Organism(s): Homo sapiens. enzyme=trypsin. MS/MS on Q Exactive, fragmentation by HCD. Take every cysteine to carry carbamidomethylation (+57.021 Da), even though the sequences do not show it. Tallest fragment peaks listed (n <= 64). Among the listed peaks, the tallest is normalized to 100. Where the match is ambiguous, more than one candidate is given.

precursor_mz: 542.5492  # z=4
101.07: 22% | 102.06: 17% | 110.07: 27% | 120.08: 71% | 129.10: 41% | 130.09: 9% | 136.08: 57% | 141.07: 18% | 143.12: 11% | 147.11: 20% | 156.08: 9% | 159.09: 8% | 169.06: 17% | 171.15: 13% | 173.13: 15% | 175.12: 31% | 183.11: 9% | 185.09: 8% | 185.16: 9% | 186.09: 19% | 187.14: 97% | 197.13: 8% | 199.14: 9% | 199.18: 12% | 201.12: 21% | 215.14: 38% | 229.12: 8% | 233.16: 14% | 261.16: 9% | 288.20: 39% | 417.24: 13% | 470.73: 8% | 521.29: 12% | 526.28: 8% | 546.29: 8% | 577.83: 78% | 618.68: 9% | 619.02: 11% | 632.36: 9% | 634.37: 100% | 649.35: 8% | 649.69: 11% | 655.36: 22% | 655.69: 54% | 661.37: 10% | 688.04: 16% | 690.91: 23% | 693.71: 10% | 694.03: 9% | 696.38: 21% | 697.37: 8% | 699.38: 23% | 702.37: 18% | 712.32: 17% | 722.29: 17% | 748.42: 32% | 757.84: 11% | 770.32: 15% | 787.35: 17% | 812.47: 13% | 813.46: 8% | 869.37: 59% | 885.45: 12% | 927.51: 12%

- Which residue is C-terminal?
  Arginine, written R.

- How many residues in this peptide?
  Its length is 18 residues.

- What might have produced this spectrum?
  ANQTEKDILLRPELEELR
Chance of being right: 99%

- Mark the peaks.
  y1 (175.12) | y2 (288.20) | y3 (417.24) | y4 (546.29) | y8++ (521.29) | y9++ (577.83) | y10++ (634.37) | y11++ (690.91) | y12++ (748.42) | y13++ (812.47) | y15++ (927.51) | y15+++ (618.68) | y16+++ (661.37) | y17+++ (699.38) | b2 (186.09) | b7 (787.35) | b2-NH3 (169.06) | Imm-Q (101.07) | Imm-E (102.06) | y15+++ isotope (619.02)

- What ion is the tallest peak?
  You are looking at y10++ at m/z 634.37, which corresponds to the last 10 residues (LLRPELEELR), charge 2+.

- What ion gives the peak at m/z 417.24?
  The signal at m/z 417.24 is annotated y3: the last 3 residues (ELR), charge 1+.

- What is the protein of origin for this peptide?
  NADH-cytochrome b5 reductase 3 (CYB5R3, P00387), residues 209 to 226.

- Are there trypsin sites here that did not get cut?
  n = 1; after K6.